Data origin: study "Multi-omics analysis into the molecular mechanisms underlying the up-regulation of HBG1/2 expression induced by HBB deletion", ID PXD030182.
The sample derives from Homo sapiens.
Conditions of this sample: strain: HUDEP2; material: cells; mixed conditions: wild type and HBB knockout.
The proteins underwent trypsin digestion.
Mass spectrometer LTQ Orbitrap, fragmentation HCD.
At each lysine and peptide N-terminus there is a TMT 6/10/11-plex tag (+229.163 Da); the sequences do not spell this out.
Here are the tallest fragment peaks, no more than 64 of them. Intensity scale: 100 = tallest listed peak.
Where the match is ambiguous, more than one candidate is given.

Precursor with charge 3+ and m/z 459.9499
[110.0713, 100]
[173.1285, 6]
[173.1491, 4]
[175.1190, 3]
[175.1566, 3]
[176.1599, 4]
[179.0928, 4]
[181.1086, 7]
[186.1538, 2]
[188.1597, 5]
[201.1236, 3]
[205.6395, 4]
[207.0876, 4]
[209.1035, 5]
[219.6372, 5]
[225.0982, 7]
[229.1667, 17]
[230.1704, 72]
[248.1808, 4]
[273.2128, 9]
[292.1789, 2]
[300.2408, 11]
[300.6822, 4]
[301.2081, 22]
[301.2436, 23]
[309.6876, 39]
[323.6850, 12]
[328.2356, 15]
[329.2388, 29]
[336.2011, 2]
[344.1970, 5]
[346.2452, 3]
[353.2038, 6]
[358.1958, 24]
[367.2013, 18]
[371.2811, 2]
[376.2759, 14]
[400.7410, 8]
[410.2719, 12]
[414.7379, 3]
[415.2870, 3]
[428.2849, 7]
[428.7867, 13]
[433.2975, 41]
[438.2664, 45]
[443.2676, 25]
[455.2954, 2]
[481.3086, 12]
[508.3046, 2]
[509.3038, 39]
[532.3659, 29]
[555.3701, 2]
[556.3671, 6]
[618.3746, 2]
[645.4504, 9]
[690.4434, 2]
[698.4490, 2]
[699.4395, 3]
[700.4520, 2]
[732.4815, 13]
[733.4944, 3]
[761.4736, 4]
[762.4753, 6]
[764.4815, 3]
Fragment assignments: 110.0713 imm. H, 173.1285 internal-SL-CO, 181.1086 internal-HA-CO, 201.1236 internal-SL, 207.0876 internal-HS-H2O, 209.1035 internal-HA, 219.6372 b(2)²⁺, 225.0982 internal-HS, 230.1704 whole tag, 273.2128 a(1), 301.2081 b(1), 323.6850 b(4)²⁺, 358.1958 b(5)-H2O²⁺, 367.2013 b(5)²⁺, 376.2759 y(1), 410.2719 a(2), 414.7379 b(6)-H2O²⁺, 415.2870 y(2)-H2O, 433.2975 y(2), 438.2664 b(2), 481.3086 a(3), 509.3038 b(3), 532.3659 y(3), 645.4504 y(4), 732.4815 y(5)
Best candidate: AHAHSLVGK - near certain
Theoretical neutral mass: 1376.8294 Da
Share of listed intensity explained: 64%
Cleavages seen: 8 of 8
Species: Homo sapiens
Order taken from the database: none